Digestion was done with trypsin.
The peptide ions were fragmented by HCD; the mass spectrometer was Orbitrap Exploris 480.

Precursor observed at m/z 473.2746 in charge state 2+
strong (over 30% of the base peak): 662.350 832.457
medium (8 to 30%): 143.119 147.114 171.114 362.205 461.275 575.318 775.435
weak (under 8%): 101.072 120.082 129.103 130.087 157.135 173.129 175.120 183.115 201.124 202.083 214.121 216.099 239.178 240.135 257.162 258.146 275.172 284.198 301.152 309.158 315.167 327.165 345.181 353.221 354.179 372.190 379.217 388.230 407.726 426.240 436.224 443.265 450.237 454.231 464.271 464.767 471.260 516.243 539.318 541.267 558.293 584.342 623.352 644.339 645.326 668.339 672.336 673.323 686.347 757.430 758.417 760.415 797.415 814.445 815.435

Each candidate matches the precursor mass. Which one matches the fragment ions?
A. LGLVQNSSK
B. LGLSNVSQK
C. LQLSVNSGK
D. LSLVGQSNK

Option B. Counting the matched b and y ions gives 6 for A, 11 for B, 2 for C and 3 for D.

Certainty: almost certain
Assignments: 101.07 = imm. Q, 129.10 = y1-H2O, 130.09 = y1-NH3, 143.12 = a2, 147.11 = y1, 171.11 = b2, 173.13 = internal LS-CO, 183.12 = internal LS-H2O, 201.12 = internal LS, 202.08 = internal SN, 214.12 = internal NV, 216.10 = internal SQ, 257.16 = y2-H2O, 258.15 = y2-NH3, 275.17 = y2, 284.20 = b3, 301.15 = internal SNV, 315.17 = internal LSN, 345.18 = y3-NH3, 353.22 = b4-H2O, 362.21 = y3, 372.19 = internal GLSN, 379.22 = y7-H2O++, 407.73 = y8-H2O++, 443.27 = y4-H2O, 461.28 = y4, 464.27 = p-H2O++, 558.29 = y5-NH3, 575.32 = y5, 584.34 = b6, 644.34 = y6-H2O, 645.33 = y6-NH3, 662.35 = y6, 757.43 = y7-H2O, 775.44 = y7, 814.45 = y8-H2O, 815.44 = y8-NH3, 832.46 = y8